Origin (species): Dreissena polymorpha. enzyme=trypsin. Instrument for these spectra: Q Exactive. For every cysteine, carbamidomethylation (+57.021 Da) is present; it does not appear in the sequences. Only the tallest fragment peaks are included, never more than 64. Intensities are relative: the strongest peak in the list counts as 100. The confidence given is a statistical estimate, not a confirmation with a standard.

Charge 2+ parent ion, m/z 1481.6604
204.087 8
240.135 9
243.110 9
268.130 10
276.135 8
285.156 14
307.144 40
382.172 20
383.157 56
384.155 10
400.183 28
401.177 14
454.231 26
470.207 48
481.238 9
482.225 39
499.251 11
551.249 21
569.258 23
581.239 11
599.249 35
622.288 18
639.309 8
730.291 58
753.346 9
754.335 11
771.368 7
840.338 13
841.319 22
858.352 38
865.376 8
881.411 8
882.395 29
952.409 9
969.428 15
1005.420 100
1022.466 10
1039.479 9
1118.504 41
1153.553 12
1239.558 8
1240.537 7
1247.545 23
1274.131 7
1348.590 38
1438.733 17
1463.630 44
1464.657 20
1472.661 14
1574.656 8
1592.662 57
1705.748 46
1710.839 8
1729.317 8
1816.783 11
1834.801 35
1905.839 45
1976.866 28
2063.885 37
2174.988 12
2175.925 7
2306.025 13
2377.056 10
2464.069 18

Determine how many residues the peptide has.
Residue count: 26.

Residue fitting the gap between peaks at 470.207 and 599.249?
Measured gap 129.042 versus residue mass 129.043: a match to glutamate (E).

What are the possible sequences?
QGVDVSANQSAAEIEDTEIFQMEYCK [99%]

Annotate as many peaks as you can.
int(NQ) (243.110), b3-NH3+ (268.130), int(FQ) (276.135), b3+ (285.156), y2+ (307.144), b4-H2O+ (382.172), b4-NH3+ (383.157), b4+ (400.183), int(SANQ) (401.177), y3+ (470.207), b5-H2O+ (481.238), b5-NH3+ (482.225), b5+ (499.251), b6-NH3+ (569.258), y4-H2O+ (581.239), y4+ (599.249), b7-H2O+ (639.309), y5+ (730.291), b8-H2O+ (753.346), b8-NH3+ (754.335), b8+ (771.368), y6-H2O+ (840.338), y6-NH3+ (841.319), y6+ (858.352), b9-H2O+ (881.411), b9-NH3+ (882.395), b10-NH3+ (969.428), y7+ (1005.420), b11-H2O+ (1039.479), y8+ (1118.504), b13-H2O+ (1239.558), b13-NH3+ (1240.537), y9+ (1247.545), y10+ (1348.590), y11+ (1463.630), precursor-H2O++ (1472.661), y12-H2O+ (1574.656), y12+ (1592.662), y13+ (1705.748), y14-H2O+ (1816.783), y14+ (1834.801), y15+ (1905.839), y16+ (1976.866), y17+ (2063.885), y20+ (2377.056), y21+ (2464.069)

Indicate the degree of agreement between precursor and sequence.
m/z calculated: 1481.6577. Resulting error: +1.8 ppm.